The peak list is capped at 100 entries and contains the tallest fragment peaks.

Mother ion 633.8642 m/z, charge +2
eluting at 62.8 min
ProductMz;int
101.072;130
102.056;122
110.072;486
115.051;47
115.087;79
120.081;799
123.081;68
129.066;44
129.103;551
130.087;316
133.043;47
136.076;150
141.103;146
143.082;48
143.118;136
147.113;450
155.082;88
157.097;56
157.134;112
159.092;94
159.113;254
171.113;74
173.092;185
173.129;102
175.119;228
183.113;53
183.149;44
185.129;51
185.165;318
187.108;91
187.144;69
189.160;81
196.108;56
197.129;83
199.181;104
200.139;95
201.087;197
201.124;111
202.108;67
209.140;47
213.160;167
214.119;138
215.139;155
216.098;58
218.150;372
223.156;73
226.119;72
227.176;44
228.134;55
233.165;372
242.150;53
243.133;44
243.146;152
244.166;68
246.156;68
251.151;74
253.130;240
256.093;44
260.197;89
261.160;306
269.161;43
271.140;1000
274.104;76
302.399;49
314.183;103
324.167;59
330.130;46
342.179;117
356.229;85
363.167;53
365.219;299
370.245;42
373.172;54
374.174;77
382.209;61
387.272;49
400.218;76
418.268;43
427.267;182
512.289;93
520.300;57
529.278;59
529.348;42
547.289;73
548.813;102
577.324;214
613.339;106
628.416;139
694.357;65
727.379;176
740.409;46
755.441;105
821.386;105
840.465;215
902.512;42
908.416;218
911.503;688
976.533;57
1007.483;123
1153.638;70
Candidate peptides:
#1 IK[GG]AINTFFAK (confident, 99%)
Mass error: +0.5 ppm; Share of listed intensity explained: 36%; Cleavages seen: 9 of 9; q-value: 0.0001; Taxon: Homo sapiens; Stretches of unproven order: none
Fragment assignments:
- imm(F), 120.08
- y1-H2O+, 129.10
- y1-NH3+, 130.09
- y1+, 147.11
- y2-H2O+, 200.14
- y2-NH3+, 201.12
- y2+, 218.15
- b2+, 356.23
- int(NTF), 363.17
- y3+, 365.22
- int(AINT), 400.22
- b3+, 427.27
- y4+, 512.29
- y9++, 577.32
- y5+, 613.34
- y6+, 727.38
- b6+, 755.44
- y7+, 840.47
- b7+, 902.51
- y8+, 911.50
- y9+, 1153.64

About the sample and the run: Source organism: Homo sapiens. The peptides result from digestion with trypsin. The measurements used Q Exactive as the mass spectrometer and HCD for fragmentation.